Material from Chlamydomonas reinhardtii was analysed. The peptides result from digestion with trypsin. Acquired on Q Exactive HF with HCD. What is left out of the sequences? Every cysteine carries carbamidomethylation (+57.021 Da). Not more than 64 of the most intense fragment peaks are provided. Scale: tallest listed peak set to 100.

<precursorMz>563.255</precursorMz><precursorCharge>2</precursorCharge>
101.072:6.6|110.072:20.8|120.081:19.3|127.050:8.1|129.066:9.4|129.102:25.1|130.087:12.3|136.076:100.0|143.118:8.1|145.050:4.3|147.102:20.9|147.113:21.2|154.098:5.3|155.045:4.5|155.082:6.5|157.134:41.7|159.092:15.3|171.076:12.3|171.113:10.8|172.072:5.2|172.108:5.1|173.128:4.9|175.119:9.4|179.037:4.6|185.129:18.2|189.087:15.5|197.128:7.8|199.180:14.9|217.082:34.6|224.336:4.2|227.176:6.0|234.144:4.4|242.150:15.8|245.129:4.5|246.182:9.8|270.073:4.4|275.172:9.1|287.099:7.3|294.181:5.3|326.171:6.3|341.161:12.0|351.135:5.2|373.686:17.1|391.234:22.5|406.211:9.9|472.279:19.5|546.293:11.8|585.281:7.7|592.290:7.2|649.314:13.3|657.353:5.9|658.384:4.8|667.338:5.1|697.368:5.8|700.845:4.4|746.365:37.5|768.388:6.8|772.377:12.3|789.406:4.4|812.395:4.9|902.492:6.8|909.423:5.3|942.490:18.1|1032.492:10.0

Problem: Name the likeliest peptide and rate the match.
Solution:
- TDYPGWMGAK - firm

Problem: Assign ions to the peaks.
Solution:
y(1)-H2O	129.10
y(1)-NH3	130.09
Imm-Y	136.08
y(1)	147.11
Imm-W	159.09
a(2)	189.09
b(2)	217.08
y(3)	275.17
internal PGW	341.16
y(7)++	373.69
y(4)	406.21
y(5)	592.29
y(6)	649.31
y(7)	746.37
y(8)	909.42

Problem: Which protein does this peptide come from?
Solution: Uncharacterized protein (CHLRE_06g278194v5, A8J907), residues 142 to 151.